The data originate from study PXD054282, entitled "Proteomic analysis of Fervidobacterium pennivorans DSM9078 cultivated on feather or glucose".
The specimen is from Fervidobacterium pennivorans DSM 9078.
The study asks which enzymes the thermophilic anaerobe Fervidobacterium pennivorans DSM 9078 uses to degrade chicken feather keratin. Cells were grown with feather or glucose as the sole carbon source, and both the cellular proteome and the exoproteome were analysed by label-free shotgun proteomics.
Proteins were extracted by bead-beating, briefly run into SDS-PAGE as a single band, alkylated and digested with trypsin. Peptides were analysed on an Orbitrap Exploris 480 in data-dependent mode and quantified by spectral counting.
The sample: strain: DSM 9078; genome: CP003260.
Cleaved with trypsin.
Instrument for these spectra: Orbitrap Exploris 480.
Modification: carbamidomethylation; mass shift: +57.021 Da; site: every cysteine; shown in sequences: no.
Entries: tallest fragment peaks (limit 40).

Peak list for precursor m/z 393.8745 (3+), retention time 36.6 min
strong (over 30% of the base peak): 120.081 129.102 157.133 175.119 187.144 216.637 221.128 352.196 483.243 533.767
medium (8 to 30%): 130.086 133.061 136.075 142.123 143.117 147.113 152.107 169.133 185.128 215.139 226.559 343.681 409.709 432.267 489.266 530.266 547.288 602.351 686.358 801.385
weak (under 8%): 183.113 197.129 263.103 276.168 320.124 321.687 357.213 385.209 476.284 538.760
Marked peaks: 175.119 = y1+ +R | 432.267 = y3+ +TR | 216.637 = y3++ | 352.196 = y6++ +GVD | 409.709 = y7++ +D | 483.243 = y8++ +F | 533.767 = y9++ +T | 215.139 = b2+ +LT | 530.266 = y4-NH3+ | 686.358 = y6-NH3+ | 343.681 = y6-NH3++ | 801.385 = y7-NH3+ | 197.129 = b2-H2O+ | 187.144 = a2+ | 263.103 = internal FD | 320.124 = internal FDG | 120.081 = imm. F
Hits:
  LTFDGVDTRR: 99%
Mods: none
Theoretical neutral mass: 1178.6044 Da
Precursor mass error: -2.3 ppm
Explained intensity: 60%
Cleavages seen: 6 of 9
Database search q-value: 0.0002
Taxon: Fervidobacterium pennivorans
Observed mass: 1178.602 Da
Order not shown by the fragments: G5-D7, T8-R9